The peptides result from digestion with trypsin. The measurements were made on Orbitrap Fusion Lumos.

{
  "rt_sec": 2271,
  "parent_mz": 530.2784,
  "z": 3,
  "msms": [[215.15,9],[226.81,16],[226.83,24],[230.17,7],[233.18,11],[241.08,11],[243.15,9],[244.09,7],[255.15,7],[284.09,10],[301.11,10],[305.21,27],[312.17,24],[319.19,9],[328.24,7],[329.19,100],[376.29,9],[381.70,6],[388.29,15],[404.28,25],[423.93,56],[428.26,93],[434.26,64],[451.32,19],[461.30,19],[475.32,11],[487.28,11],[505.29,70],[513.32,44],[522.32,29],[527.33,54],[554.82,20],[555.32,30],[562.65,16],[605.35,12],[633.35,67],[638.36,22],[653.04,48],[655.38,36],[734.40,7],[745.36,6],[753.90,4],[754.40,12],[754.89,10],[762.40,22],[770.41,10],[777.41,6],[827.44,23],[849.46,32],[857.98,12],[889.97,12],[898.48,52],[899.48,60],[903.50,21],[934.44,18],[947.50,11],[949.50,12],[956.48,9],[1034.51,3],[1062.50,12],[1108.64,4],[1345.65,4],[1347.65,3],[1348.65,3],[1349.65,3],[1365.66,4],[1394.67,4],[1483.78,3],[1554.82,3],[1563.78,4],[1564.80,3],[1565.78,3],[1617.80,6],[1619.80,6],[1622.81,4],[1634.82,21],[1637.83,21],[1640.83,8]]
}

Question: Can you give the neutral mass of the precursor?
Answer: A neutral mass of 1587.813 Da follows from (m/z − 1.00728) × 3.

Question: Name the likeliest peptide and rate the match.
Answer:
#1 [TMTpro]-EAQEGDQVVPGR - 0.99

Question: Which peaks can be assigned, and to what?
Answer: {"DQ internal": 244.09, "GDQ internal": 301.11, "intact tag": 305.21, "y3-NH3": 312.17, "y3": 329.19, "y4": 428.26, "b1": 434.26, "b2-H2O": 487.28, "b2": 505.29, "y5": 527.33, "a3": 605.35, "b3": 633.35, "y6-NH3": 638.36, "y6": 655.38, "a4": 734.40, "b4-NH3": 745.36, "b4": 762.40, "y7": 770.41, "y8": 827.44, "b6": 934.44, "y9": 956.48, "b7": 1062.50}

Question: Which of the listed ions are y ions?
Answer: y3, y4, y5, y6, y7, y8 and y9.

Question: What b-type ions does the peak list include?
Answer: b1, b2, b3, b4, b6 and b7.